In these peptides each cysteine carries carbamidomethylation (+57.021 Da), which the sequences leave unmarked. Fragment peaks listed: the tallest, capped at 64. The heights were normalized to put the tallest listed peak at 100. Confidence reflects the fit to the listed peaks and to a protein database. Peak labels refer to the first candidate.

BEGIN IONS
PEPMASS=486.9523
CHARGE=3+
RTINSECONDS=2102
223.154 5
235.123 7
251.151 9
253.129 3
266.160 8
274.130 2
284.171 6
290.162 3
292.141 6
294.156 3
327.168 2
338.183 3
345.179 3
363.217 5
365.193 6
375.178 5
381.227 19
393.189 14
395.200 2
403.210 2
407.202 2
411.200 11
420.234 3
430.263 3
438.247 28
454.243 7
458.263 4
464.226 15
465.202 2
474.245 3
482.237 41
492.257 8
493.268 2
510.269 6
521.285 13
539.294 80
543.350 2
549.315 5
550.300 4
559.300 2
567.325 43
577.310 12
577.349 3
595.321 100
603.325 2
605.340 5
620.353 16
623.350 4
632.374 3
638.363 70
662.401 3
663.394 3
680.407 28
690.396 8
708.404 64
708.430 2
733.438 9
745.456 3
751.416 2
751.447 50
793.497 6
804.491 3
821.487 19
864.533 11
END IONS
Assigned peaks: 284.171 (y2); 381.227 (y3); 438.247 (y4); 539.294 (y5); 638.363 (y6); 751.447 (y7); 864.533 (y8); 251.151 (b2); 338.183 (b3); 482.237 (b5); 595.321 (b6); 708.404 (b7); 821.487 (b8); 266.160 (y2-H2O); 363.217 (y3-H2O); 420.234 (y4-H2O); 521.285 (y5-H2O); 620.353 (y6-H2O); 733.438 (y7-H2O); 407.202 (b4-H2O); 464.226 (b5-H2O); 577.310 (b6-H2O); 690.396 (b7-H2O); 223.154 (a2); 454.243 (a5); 567.325 (a6); 680.407 (a7); 793.497 (a8); 292.141 (internal GPH); 345.179 (internal LSSG); 393.189 (internal TGPH)
Leading candidate: HLSSGLLLVTGPHK [very strong, 99%]
Modifications: none; Elemental formula: C66H111N19O18; Intensity explained: 85%; Bond coverage: 10 of 13; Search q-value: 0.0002; Precursor neutral mass: 1457.835 Da; Order not fixed by the main ion series: H1-L2, S4-G5, H13-K14

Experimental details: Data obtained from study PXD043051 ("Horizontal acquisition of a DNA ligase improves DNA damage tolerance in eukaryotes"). This one is from Adineta vaga. Sample conditions: material: whole animal soluble protein extract. Peptides were generated by digestion with trypsin. Spectrometer: timsTOF Pro.